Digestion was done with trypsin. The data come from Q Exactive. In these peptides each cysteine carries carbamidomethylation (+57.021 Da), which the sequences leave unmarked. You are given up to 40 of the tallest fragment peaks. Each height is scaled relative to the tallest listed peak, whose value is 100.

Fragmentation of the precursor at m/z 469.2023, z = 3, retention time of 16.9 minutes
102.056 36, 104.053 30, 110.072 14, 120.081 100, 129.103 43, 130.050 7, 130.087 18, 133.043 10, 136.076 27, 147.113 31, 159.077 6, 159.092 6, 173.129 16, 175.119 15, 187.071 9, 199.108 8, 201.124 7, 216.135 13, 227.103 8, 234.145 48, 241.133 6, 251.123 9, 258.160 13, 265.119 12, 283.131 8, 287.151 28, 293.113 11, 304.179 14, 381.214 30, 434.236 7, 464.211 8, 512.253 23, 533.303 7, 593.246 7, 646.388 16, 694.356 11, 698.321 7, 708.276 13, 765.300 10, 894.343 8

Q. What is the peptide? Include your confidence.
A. FRCEDGEMFSK, confident

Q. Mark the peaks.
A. 120.081 = Imm-F; 234.145 = y2; 129.103 = y1-H2O; 102.056 = Imm-E; 147.113 = y1; 381.214 = y3; 104.053 = Imm-M; 287.151 = b2-NH3; 512.253 = y4; 130.087 = y1-NH3; 304.179 = b2; 216.135 = y2-H2O; 708.276 = b5; 765.300 = b6; 133.043 = Imm-C(cam); 187.071 = internal GE; 464.211 = b3; 894.343 = b7; 698.321 = y6; 593.246 = b4; 159.077 = internal GE-CO

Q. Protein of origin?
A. CCN family member 1 (Ccn1, P18406), residues 333 to 343.